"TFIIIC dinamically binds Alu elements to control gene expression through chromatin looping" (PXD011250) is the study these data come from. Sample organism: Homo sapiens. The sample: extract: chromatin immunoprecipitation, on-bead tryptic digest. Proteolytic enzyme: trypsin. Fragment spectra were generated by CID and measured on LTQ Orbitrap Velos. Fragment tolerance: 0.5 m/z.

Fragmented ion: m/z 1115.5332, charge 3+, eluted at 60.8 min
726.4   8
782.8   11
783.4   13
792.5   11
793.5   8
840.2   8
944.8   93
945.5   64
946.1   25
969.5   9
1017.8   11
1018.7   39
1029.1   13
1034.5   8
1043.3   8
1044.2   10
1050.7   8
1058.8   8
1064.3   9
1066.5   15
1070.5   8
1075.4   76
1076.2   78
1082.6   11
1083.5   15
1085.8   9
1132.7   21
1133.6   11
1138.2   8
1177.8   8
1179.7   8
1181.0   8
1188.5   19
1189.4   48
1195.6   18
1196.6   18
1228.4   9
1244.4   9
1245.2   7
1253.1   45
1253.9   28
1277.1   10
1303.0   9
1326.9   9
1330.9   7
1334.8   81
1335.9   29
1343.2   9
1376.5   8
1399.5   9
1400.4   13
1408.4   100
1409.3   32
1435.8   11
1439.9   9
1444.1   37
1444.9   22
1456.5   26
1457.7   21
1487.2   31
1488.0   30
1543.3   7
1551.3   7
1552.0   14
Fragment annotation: 792.5: y7 | 944.8: y16(2+) | 1018.7: y17(2+) +M[Oxidation] | 1075.4: y18(2+) +N | 1188.5: y20(2+) +IL | 1253.1: y21(2+) +E | 1334.8: y22(2+) +Y | 1408.4: y23(2+) +F | 1444.1: y24(2+) +A | 1487.2: y25(2+) +S | 1551.3: y26(2+) +Q | 840.2: b7 | 969.5: b8 +E | 1082.6: b9 +I | 1195.6: b10 +L | 1456.5: b12 +NM[Oxidation] | 1277.1: b21(2+) | 1435.8: b24(2+) +GFI | 1543.3: b26(2+) +QS | 1179.7: y20-H2O(2+) | 1457.7: b12 iso1
Ranked matches:
1. DQQSAFYEILNM[Oxidation]PNLN[Deamidated]EEQRN[Deamidated]GFIQSLK - 40%
2. DQQSAFYEILNM[Oxidation]PN[Deamidated]LNEEQRN[Deamidated]GFIQSLK - 20%
3. DQQSAFYEILN[Deamidated]M[Oxidation]PNLNEEQRN[Deamidated]GFIQSLK - 10%
4. DQQSAFYEILNM[Oxidation]PNLNEEQ[Deamidated]RN[Deamidated]GFIQSLK - 10%
5. something unlisted - 20%
Taxon: Staphylococcus aureus